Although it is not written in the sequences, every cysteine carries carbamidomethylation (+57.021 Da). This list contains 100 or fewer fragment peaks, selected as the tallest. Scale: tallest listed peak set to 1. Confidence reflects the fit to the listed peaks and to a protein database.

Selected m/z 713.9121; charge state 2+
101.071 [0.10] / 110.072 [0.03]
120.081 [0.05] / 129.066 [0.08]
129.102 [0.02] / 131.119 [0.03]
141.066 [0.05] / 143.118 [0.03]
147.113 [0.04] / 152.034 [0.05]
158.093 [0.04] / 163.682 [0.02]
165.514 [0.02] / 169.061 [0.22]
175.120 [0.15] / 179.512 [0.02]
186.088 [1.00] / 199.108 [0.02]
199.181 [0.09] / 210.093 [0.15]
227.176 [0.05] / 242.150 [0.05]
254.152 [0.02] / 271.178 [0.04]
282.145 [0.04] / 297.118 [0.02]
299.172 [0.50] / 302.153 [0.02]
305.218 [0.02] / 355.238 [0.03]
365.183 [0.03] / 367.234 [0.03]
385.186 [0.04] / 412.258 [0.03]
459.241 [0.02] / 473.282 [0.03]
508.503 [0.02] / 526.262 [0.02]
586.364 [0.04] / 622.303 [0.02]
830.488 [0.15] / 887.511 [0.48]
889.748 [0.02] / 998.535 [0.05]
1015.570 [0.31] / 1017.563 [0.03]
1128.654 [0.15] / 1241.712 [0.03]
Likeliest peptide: GQLLQGPFLNALR [firm, 99%]
Modifications: none | Formula: C65H107N19O17 | Monoisotopic mass: 1425.8092 Da | Precursor error: +0.3 ppm | Bonds covered: 8 of 12 | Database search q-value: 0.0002 | Neutral mass: 1425.810 Da | Residues whose order the peaks leave open: G1-Q2, P7-F8, N10-L12
Fragment assignments: 101.07 is immonium Q, 120.08 is immonium F, 158.09 is a2, 169.06 is b2-NH3, 175.12 is y1, 186.09 is b2, 199.18 is LL-CO internal, 227.18 is LL internal, 242.15 is QL internal, 271.18 is a3, 282.15 is b3-NH3, 299.17 is b3, 302.15 is GPF internal, 412.26 is b4, 473.28 is y4, 586.36 is y5, 830.49 is y7, 887.51 is y8, 998.54 is y9-NH3, 1015.57 is y9, 1128.65 is y10

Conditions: The origin of the sample is Cupriavidus necator H16. Biotinylated promoter DNA on streptavidin magnetic beads pulled down proteins from French-press lysates. Eluates were separated by SDS-PAGE, then in-gel reduced, alkylated and trypsin-digested, and desalted on C18 StageTips. Analysis used a 50 cm C18 nanoLC column on a Q Exactive HF, DDA top10 HCD. Recorded for this sample: strain: Re2058/pCB113 (derived from H16); material: promoter pull-down eluate from crude protein extract; medium: mineral salts medium with canola oil and urea; treatment: promoter DNA pull-down. Proteolysis: trypsin. MS used: Q Exactive HF. Fragments with a clear isotope pattern were recalculated as singly charged ions.